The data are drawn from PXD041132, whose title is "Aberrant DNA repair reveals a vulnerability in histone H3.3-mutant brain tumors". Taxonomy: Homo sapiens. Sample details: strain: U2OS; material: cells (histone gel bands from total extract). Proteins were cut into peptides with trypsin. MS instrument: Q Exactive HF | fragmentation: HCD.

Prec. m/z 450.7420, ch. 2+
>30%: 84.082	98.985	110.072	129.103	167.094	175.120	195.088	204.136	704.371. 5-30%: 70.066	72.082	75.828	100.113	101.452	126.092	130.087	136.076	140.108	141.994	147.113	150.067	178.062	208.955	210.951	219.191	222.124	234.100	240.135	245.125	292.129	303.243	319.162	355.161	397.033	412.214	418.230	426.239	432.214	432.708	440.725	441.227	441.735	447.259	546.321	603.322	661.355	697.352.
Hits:
1) [-17.0265]-QKDVKDGK	99%
Molecular formula: C38H65N11O14
Theoretical neutral mass: 899.4712 Da
Mass error: -2.0 ppm
Matched intensity: 35%
Precursor neutral mass: 899.469 Da
Order taken from the database: Q1-K2
Fragment assignments:
147.113	y1
204.136	y2
319.162	y3
447.259	y4
546.321	y5
661.355	y6
240.135	b2
355.161	b3
697.352	b6
129.103	y1-H2O
130.087	y1-NH3
222.124	b2-H2O
441.735	prec-H2O^2
72.082	imm(V)
84.082	imm(K-NH3)